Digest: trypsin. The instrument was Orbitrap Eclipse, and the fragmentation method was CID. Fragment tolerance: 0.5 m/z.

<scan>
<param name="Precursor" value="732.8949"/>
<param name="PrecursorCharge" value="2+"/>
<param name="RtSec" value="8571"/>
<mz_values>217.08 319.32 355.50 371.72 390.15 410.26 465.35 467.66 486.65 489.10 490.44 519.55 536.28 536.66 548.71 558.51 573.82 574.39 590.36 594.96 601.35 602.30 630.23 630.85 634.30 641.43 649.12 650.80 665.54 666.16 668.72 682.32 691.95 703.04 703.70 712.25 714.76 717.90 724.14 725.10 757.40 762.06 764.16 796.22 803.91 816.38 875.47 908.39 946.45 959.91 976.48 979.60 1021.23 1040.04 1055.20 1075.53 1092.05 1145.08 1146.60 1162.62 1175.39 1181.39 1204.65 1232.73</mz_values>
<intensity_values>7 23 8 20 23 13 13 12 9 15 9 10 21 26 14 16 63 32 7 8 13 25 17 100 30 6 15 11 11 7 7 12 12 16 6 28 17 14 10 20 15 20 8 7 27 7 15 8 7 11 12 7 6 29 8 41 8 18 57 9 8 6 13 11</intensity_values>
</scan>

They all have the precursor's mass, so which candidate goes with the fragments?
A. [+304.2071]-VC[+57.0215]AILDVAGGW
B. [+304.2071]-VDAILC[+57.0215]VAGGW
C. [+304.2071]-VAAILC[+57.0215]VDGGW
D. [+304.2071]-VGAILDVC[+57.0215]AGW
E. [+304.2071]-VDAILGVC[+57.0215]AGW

Pick B, [+304.2071]-VDAILC[+57.0215]VAGGW.

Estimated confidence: 99%
Assigned peaks: 1146.60 b8, 1075.53 b7, 390.15 y4, 319.32 y3, 762.06 y7, 875.47 y8, 489.10 y5, 649.12 y6, 976.48 b6, 724.14 precursor-H2O++, 590.36 b3, 946.45 y9, 816.38 b5